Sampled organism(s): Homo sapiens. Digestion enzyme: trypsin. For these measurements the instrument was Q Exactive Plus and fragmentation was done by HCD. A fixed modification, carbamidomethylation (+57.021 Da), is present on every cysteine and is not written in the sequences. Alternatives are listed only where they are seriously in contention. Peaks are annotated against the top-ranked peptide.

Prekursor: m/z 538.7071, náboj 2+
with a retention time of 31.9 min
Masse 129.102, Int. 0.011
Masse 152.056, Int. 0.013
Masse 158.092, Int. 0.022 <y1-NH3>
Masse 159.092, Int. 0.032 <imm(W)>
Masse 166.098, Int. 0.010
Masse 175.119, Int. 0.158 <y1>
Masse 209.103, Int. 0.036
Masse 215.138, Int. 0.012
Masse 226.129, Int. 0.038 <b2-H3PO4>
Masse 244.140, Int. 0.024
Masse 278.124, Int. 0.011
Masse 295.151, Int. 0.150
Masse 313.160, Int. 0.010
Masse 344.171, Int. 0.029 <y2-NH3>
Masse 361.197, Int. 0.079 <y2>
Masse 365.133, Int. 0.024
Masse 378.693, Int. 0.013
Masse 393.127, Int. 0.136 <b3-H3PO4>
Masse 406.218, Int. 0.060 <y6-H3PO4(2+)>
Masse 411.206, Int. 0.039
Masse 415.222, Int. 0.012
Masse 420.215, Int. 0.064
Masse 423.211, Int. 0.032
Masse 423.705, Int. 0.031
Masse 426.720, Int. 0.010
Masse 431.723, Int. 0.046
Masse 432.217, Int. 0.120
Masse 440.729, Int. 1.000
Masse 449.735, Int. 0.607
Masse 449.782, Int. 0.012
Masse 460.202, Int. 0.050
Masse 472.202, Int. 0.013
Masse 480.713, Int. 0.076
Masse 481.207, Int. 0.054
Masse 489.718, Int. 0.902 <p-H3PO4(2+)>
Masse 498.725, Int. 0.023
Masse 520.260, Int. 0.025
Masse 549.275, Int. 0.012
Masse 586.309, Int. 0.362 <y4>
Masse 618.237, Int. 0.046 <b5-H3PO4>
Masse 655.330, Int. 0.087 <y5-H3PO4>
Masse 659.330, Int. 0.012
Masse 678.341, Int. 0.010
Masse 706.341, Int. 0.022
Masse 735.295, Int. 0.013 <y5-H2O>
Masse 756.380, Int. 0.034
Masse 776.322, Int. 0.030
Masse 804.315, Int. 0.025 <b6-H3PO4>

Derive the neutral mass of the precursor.
The value is 1075.400 Da, the product of (m/z − 1.00728) and 2.

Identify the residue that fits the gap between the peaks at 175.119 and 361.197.
gap=186.078; residue=tryptophan (W); residue mass=186.079

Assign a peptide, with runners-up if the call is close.
S[+79.9663]RS[+79.9663]PQWR, probability 0.99

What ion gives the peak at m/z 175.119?
The ion observed at m/z 175.119 is y1. It represents the last residue (R), charge 1+.

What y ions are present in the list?
y1, y2 and y4.